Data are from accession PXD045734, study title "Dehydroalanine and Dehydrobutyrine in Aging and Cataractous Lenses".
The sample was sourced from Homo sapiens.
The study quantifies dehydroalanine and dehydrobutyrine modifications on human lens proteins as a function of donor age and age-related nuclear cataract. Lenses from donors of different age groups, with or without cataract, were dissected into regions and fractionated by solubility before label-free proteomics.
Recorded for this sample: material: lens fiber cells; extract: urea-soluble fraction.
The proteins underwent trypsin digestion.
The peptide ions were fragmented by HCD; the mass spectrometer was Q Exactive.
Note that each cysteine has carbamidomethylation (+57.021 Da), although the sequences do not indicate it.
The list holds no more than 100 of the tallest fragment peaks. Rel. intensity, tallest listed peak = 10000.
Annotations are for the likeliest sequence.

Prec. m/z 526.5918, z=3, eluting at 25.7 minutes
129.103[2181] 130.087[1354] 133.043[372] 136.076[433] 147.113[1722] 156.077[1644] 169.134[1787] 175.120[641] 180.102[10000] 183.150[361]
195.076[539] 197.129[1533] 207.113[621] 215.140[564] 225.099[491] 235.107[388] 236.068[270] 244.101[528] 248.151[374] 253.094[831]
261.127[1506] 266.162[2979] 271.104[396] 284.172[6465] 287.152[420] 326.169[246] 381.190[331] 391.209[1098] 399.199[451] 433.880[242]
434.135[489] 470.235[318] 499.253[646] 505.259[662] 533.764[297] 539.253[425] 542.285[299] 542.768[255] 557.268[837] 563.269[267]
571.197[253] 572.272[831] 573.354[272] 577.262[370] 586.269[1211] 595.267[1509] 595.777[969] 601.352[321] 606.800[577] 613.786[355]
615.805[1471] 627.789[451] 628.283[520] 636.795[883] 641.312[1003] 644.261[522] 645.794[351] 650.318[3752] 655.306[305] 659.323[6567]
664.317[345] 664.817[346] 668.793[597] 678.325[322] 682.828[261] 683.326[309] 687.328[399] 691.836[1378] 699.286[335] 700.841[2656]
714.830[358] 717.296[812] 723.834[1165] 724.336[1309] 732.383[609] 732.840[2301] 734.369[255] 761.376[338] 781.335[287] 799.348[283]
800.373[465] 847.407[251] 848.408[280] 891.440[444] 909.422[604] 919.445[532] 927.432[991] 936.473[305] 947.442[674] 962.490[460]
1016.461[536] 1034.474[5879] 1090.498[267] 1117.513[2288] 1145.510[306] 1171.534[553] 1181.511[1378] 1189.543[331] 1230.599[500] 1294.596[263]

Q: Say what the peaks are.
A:
m/z 147.113: y1 +K
m/z 284.172: y2 +H
m/z 399.199: y3 +N(deam)
m/z 470.235: y4 +A
m/z 557.268: y5 +S
m/z 717.296: y6 +C
m/z 927.432: y8 +PI
m/z 1230.599: y10 +FR
m/z 615.805: y10 2+
m/z 659.323: y11 2+ +S
m/z 732.840: y12 2+ +M(ox)
m/z 261.127: b2 +LM(ox)
m/z 326.169: b5 2+ +SFR
m/z 1294.596: b11
m/z 129.103: y1-H2O
m/z 130.087: y1-NH3
m/z 266.162: y2-H2O
m/z 381.190: y3-H2O
m/z 539.253: y5-H2O
m/z 699.286: y6-H2O
m/z 909.422: y8-H2O
m/z 533.764: y9-NH3 2+
m/z 606.800: y10-H2O 2+
m/z 650.318: y11-H2O 2+
m/z 700.841: y12-CH4SO 2+
m/z 723.834: y12-H2O 2+
m/z 724.336: y12-NH3 2+
m/z 197.129: b2-CH4SO
m/z 505.259: precursor-CH4SO 3+
m/z 391.209: int. SFR
m/z 434.135: int. CSAN(deam)
m/z 133.043: immonium C(cam)

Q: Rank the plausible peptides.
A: LM(ox)SFRPICSAN(deam)HK
Certainty: very strong

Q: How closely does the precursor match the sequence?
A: The calculated value is m/z 526.5903, and the resulting error is +2.9 ppm.

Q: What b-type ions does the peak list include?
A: b2, b5 and b11.